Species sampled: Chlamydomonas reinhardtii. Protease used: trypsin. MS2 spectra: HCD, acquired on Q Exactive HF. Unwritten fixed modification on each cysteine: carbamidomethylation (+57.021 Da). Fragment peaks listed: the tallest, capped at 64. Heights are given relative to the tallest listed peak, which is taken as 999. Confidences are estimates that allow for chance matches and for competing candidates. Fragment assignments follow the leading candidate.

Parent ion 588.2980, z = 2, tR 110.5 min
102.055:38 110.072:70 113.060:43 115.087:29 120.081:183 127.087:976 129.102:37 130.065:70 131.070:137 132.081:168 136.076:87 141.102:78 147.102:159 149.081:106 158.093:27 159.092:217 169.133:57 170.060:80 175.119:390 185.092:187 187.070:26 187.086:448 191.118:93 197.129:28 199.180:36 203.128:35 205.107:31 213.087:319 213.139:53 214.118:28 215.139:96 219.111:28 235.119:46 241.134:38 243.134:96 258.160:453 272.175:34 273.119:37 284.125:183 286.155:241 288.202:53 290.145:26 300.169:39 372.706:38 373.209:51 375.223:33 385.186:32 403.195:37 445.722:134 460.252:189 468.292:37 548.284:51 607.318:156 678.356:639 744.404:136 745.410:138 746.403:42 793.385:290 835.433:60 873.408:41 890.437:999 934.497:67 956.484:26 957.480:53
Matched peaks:
y1 +R: 175.119
y2 +D: 290.145
y4 +GL: 460.252
y5 +F: 607.318
y6 +A: 678.356
y7 +D: 793.385
y8 +P: 890.437
y8++: 445.722
b2 +VW: 286.155
y1-NH3: 158.093
y2-NH3: 273.119
y8-NH3: 873.408
a2: 258.160
PD-CO internal: 185.092
DA internal: 187.070
AF-CO internal: 191.118
PD internal: 213.087
AF internal: 219.111
PDA internal: 284.125
immonium F: 120.081
immonium W: 159.092
Peptide call: VWPDAFGLDR (98%)
Chemical formula: C55H78N14O15
Calculated monoisotopic mass: 1174.5771 Da
Mass error: +3.7 ppm
Explained intensity: 55%
Backbone bonds with an ion: 7 of 9
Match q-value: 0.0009
Species: Chlamydomonas reinhardtii
Observed mass: 1174.581 Da